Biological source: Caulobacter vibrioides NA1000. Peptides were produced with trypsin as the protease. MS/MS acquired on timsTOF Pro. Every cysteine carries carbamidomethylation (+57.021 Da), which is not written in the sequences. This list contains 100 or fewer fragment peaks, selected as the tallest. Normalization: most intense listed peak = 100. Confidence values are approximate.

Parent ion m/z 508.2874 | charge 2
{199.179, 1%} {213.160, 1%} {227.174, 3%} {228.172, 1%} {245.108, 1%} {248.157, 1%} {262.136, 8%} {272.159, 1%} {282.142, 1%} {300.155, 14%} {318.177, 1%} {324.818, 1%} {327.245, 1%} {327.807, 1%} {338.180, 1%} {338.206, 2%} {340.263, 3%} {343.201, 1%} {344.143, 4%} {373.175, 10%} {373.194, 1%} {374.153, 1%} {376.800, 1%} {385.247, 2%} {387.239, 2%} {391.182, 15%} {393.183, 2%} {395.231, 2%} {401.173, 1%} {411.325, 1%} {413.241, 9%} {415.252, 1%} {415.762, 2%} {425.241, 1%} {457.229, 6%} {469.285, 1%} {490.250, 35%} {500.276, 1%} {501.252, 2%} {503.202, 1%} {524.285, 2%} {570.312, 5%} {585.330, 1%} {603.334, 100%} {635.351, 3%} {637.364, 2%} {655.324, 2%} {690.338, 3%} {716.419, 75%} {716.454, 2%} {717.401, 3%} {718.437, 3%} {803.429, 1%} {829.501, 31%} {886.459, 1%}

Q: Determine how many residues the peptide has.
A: Its length is 9 residues.

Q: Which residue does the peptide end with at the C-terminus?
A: K = lysine.

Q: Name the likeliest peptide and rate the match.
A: GEIILVEDK 0.99

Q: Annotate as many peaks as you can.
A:
262.14 y2
391.18 y3
490.25 y4
603.33 y5
716.42 y6
829.50 y7
415.25 y7++
300.16 b3
413.24 b4
373.18 y3-H2O
374.15 y3-NH3
282.14 b3-H2O
395.23 b4-H2O
272.16 a3
385.25 a4
199.18 int II-CO
213.16 int LV
227.17 int II
344.14 int VED
457.23 int LVED

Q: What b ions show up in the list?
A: b3 and b4.

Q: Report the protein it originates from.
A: ABC transporter ATP-binding protein (CCNA_03483, A0A0H3CCD9), residues 216 to 224.